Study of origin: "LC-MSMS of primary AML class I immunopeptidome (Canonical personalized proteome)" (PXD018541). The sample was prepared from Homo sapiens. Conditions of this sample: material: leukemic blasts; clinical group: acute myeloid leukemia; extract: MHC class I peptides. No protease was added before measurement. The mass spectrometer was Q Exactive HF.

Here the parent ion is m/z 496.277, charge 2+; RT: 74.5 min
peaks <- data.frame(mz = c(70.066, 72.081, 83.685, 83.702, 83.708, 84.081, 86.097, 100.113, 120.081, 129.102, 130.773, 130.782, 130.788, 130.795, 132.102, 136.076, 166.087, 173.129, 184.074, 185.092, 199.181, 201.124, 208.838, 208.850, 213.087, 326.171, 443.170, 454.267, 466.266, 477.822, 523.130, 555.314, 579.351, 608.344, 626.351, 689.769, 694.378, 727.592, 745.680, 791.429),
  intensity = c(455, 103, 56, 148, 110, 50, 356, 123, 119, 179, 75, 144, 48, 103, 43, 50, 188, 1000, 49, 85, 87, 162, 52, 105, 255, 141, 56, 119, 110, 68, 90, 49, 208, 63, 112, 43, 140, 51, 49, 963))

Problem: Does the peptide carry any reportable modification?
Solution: No, none to report.

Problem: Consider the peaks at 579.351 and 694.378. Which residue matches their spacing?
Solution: For a gap of 115.027, the match is aspartate (D), with residue mass 115.027.

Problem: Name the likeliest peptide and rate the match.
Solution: SIPDIKTAF
P(correct): 0.99

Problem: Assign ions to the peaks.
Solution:
70.066: P immonium
84.081: K-NH3 immonium
86.097: L/I immonium
120.081: F immonium
166.087: y1
173.129: a2
185.092: internal-PD-CO
201.124: b2
213.087: internal-PD
326.171: internal-IPD
454.267: internal-PDIK
466.266: y4
555.314: internal-PDIKT
579.351: y5
626.351: internal-PDIKTA
694.378: y6
791.429: y7

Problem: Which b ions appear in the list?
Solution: b2.

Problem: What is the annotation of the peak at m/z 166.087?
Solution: You are looking at y1 at m/z 166.087, which corresponds to the last residue (F), charge 1+.

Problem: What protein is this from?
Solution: ADP-ribosylation factor-related protein 1 (ARFRP1, Q13795), residues 143 to 151.